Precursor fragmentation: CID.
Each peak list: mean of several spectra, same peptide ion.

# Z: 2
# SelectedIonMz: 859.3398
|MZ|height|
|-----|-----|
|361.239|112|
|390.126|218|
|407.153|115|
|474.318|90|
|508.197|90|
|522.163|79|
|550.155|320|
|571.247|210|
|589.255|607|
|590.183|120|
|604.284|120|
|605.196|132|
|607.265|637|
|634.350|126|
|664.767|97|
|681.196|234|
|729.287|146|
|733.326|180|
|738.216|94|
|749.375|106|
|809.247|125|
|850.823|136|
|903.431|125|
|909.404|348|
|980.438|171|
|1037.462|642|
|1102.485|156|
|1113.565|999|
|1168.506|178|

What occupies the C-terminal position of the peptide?
Lysine, i.e. K.

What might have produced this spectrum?
MEEC(cam)MGAC(cam)DC(cam)IITK
Chance of being right: 0.99
Other candidates: none close

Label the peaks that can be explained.
361.239  y3+
390.126  b3+
474.318  y4+
522.163  a4+
550.155  b4+
634.350  y5+
664.767  y11++
681.196  b5+
729.287  y12++
738.216  b6+
749.375  y6+
809.247  b7+
850.823  precursor-NH3++
909.404  y7+
980.438  y8+
1037.462  y9+
1168.506  y10+

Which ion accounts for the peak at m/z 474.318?
That peak, m/z 474.318, is y4+: the last 4 residues (IITK), charge 1+.